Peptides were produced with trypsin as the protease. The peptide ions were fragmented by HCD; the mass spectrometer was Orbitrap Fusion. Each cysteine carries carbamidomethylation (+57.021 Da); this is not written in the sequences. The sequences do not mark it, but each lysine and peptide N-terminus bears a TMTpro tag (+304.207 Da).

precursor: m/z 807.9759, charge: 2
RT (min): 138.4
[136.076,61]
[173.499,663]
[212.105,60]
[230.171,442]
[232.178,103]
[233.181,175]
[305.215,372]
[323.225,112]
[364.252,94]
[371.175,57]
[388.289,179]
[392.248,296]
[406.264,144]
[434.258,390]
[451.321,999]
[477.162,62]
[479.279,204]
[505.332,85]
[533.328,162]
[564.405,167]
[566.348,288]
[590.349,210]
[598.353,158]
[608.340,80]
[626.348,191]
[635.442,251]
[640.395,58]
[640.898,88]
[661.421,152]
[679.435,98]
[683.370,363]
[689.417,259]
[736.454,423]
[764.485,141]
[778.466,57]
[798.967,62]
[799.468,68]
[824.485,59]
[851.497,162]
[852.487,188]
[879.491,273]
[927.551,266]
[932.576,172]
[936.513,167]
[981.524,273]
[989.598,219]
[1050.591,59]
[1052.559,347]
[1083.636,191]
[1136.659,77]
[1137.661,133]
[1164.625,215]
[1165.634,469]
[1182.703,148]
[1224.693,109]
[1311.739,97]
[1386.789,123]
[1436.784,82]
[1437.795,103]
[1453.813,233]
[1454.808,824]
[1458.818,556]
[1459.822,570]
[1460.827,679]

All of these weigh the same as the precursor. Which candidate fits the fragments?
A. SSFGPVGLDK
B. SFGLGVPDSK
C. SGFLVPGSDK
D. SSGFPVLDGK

A, which is SSFGPVGLDK.

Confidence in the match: highly likely
Peak labels: y1 = 451.32, y2 = 566.35, y3 = 679.44, y4 = 736.45, y6 = 932.58, y7 = 989.60, y8 = 1136.66, b1 = 392.25, b2 = 479.28, b3 = 626.35, b4 = 683.37, b6 = 879.49, b7 = 936.51, b9 = 1164.63, y3-H2O = 661.42, b3-H2O = 608.34, a1 = 364.25, a3 = 598.35, a6 = 851.50, precursor-H2O++ = 798.97, precursor-NH3++ = 799.47, tag ion = 305.22